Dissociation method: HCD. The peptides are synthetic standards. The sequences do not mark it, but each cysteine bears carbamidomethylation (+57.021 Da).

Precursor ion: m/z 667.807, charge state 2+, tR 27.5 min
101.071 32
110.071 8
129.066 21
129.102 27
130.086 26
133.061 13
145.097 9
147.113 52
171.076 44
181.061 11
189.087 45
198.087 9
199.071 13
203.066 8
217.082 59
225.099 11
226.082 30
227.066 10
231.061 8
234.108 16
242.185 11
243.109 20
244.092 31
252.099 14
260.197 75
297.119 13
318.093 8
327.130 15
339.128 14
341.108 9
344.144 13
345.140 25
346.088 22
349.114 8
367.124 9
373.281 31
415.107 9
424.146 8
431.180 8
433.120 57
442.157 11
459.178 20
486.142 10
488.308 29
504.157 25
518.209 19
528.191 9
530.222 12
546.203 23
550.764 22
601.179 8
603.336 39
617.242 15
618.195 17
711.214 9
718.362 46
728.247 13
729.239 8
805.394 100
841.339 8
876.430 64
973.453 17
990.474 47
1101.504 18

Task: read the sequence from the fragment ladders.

Neutral precursor mass: 1333.599 Da, from m/z 667.807 at charge 2+.

y series read C-terminus first; origin at water plus a proton (19.018):
y1 147.113: +128.095 = K
y2 260.197: +113.084 = L/I
y3 373.281: +113.084 = L/I
y4 488.308: +115.027 = D
y5 603.336: +115.028 = D
y6 718.362: +115.026 = D
y7 805.394: +87.032 = S
y8 876.430: +71.036 = A
y9 990.474: +114.044 = N
MH+ exceeds the last y ion by 344.13, corresponding to a gap that this step does not resolve

From the N-terminus, the b series, with one proton (1.007) as its origin:
b2 217.082: +216.075 = a gap consistent with D + T, or E + S
b3 345.140: +128.058 = Q
b4 459.178: +114.038 = N
b5 530.222: +71.044 = A

From these steps alone: [gap 216.075]QNASDDDLLK. Any L could be I.

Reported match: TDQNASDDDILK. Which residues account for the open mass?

The gap of 216.075 is TD, calculated 216.075.
The whole peptide comes to 1333.600 Da, against 1333.599 measured.

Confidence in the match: 0.99
What each peak is:
- 147.113: y1
- 260.197: y2
- 373.281: y3
- 488.308: y4
- 603.336: y5
- 718.362: y6
- 805.394: y7
- 876.430: y8
- 990.474: y9
- 217.082: b2
- 345.140: b3
- 459.178: b4
- 530.222: b5
- 129.102: y1-H2O
- 130.086: y1-NH3
- 242.185: y2-H2O
- 973.453: y9-NH3
- 1101.504: y10-NH3
- 550.764: y10-H2O(2+)
- 199.071: b2-H2O
- 327.130: b3-H2O
- 442.157: b4-NH3
- 189.087: a2
- 203.066: SD internal
- 231.061: DD internal
- 243.109: QN internal
- 244.092: DQ internal
- 318.093: SDD internal
- 344.144: DDI internal
- 346.088: DDD internal
- 433.120: SDDD internal
- 101.071: immonium Q